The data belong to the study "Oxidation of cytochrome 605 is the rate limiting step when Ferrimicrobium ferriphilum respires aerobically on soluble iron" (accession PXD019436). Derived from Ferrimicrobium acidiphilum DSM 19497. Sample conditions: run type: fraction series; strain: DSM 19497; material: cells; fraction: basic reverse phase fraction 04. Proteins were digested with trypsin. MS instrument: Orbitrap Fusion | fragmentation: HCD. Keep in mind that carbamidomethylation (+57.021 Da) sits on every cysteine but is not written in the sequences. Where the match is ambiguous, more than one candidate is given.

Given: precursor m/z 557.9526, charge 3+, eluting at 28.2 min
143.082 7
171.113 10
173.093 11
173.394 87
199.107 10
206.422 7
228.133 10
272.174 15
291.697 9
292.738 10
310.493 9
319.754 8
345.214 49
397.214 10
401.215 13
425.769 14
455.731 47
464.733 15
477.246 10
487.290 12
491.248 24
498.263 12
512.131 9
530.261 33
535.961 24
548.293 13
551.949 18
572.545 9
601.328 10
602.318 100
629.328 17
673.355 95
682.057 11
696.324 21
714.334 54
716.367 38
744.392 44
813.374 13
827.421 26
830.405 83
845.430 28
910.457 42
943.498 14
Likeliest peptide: TPEVASELTAAN(+0.98)AAPTK [99%]
Elemental formula: C71H118N18O28
Calculated monoisotopic mass: 1670.8363 Da
Precursor mass error: -0.2 ppm
Matched intensity: 49%
Bond coverage: 9 of 16
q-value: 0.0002
Protein match: Heme-binding protein A (hbpA, A0A0D8FTQ9)
Residues: 439-455
Taxon: Ferrimicrobium acidiphilum
Peak labels:
- 143.082: AA internal
- 171.113: a2+
- 173.093: TA internal
- 199.107: b2+
- 345.214: y3+
- 487.290: y5+
- 498.263: b5+
- 551.949: precursor-H2O+++
- 602.318: y6+
- 673.355: y7+
- 696.324: b7-H2O+
- 714.334: b7+
- 744.392: y8+
- 827.421: b8+
- 845.430: y9+
- 910.457: b9-H2O+